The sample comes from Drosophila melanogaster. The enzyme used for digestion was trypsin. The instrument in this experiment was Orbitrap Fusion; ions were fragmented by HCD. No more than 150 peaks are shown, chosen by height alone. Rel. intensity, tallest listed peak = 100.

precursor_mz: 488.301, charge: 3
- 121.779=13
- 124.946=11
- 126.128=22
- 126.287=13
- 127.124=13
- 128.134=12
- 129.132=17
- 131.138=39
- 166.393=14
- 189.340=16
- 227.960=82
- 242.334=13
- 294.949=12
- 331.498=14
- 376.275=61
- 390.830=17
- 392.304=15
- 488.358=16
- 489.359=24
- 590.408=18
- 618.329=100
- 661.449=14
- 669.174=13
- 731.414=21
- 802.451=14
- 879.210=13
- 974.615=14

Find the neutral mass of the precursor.
Evaluating 3 × (m/z − 1.00728) gives 1461.881 Da.

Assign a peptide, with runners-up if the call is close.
{"(tmt)-SVSDLAATLK(tmt)": "99%"}

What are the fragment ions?
126.128 → tag reporter
127.124 → tag reporter
128.134 → tag reporter
129.132 → tag reporter
131.138 → tag reporter
376.275 → y1
590.408 → y3
618.329 → b4
661.449 → y4
731.414 → b5
802.451 → b6

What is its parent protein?
RE61793p (Tb, Q9VBD0), residues 107 to 116.

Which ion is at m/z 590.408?
Identity of m/z 590.408: y3 - the last 3 residues (TLK), charge 1+.

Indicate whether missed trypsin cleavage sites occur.
No site was missed.